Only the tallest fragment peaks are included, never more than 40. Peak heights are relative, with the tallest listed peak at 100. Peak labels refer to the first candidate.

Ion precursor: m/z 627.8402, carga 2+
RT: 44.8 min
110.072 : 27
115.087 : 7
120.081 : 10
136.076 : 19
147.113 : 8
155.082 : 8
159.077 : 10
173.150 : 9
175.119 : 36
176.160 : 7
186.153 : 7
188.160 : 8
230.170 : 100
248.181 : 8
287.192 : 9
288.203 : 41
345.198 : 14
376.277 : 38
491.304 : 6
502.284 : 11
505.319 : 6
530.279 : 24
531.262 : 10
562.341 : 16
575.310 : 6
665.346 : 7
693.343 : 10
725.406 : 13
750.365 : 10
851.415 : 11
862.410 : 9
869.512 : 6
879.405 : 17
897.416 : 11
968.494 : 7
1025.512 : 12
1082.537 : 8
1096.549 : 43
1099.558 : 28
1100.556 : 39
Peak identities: 376.277 -> y1 +K[TMT6plex]; 505.319 -> y2 +E; 562.341 -> y3 +G; 725.406 -> y4 +Y; 968.494 -> y7 +GGE; 287.192 -> b1 +[TMT6plex]-G; 530.279 -> b4 +GGE; 693.343 -> b5 +Y; 750.365 -> b6 +G; 879.405 -> b7 +E; 502.284 -> a4; 665.346 -> a5; 851.415 -> a7; 136.076 -> immonium Y; 230.170 -> whole tag
Candidates:
- [TMT6plex]-GGGEYGEK[TMT6plex]: 99%
Mods: a TMT 6/10/11-plex tag on the N-terminus and a TMT 6/10/11-plex tag on K8; Chemical formula: C49[13C]8H89N11[15N]2O18; Mass error: +0.1 ppm; Share of listed intensity explained: 44%; Stretches of unproven order: G2-E4

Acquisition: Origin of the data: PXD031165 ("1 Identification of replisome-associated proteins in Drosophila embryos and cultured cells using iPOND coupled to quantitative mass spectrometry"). The sample material stems from Drosophila melanogaster. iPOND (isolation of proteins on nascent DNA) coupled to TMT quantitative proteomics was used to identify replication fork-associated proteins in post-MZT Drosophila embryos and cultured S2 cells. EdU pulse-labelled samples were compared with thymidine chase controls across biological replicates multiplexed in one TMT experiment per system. Sample details: extract: iPOND streptavidin pull-down of EdU-labelled nascent chromatin; multiplexed conditions: EdU pulse and thymidine chase replicates. The protein sample was treated with trypsin for digestion. The technique used to fragment the peptides was HCD.